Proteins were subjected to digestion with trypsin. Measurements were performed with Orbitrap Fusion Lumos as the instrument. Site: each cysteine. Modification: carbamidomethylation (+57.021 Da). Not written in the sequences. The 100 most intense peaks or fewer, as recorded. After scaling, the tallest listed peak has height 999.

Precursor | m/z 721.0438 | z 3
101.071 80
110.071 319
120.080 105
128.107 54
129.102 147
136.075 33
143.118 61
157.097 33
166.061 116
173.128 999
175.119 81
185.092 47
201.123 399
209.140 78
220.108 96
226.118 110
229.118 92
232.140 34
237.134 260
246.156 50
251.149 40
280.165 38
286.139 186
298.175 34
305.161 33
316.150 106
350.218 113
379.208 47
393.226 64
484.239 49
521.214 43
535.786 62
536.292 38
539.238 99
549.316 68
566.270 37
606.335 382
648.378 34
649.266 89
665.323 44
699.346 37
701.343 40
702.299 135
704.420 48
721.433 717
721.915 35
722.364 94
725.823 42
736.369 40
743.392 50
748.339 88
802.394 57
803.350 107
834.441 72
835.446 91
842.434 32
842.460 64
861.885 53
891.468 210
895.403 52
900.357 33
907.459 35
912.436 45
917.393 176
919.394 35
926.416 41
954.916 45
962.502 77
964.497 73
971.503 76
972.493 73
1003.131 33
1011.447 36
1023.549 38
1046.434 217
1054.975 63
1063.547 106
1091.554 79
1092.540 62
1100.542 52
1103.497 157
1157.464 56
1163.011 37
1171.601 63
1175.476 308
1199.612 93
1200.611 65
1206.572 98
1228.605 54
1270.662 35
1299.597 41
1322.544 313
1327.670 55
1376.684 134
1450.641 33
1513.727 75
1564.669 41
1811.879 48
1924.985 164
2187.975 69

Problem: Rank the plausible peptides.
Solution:
* VHLLNAHGLDEAGIDGGGIFR (prob. 0.99)

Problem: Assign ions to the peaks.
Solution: 110.071 imm H, 120.080 imm F, 175.119 y1, 209.140 a2, 237.134 b2, 286.139 internal GLD, 305.161 y2-NH3, 350.218 b3, 379.208 internal AHGL, 393.226 b7 2+, 535.786 b10 2+, 536.292 b10 2+ iso1, 549.316 y5, 606.335 y6, 648.378 b6, 834.441 y8, 842.460 b8, 891.468 y9, 962.502 y10, 1091.554 y11, 1199.612 b11, 1200.611 b11 iso1, 1206.572 y12, 1270.662 b12, 1327.670 b13, 1376.684 y14, 1513.727 y15, 1811.879 y18, 1924.985 y19

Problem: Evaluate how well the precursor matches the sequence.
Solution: By calculation the m/z is 721.0431, which means an error of +0.9 ppm.